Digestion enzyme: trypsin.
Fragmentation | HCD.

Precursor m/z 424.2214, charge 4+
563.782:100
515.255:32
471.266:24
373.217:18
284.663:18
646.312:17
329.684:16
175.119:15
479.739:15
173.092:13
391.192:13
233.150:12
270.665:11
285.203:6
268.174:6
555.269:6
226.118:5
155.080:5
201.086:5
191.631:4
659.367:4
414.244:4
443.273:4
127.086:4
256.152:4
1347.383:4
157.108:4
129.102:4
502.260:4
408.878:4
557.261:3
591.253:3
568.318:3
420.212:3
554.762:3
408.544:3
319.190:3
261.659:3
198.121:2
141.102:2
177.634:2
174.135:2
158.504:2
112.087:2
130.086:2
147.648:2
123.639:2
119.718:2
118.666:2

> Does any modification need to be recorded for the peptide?
Negative.

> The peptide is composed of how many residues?
Residue count: 15.

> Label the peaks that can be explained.
  112.087 Imm-R-NH3
  127.086 internal GP-CO
  155.080 internal GP
  157.108 y1-H2O+
  175.119 y1+
  226.118 internal PAG
  268.174 b2-NH3+
  284.663 b5++
  285.203 b2+
  329.684 y5++
  373.217 y3+
  408.544 y11+++
  408.878 y11+++ M+1
  414.244 b3+
  443.273 a4+
  471.266 b4+
  479.739 y8++
  502.260 y4+
  515.255 y9++
  555.269 y10-NH3++
  563.782 y10++
  568.318 b5+

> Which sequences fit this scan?
RKEGPPAGQDREPTR
Confidence in the match: 99%

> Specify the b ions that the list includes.
b2, b3, b4 and b5.

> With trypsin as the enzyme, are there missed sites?
3 in total, after R1, K2 and R11.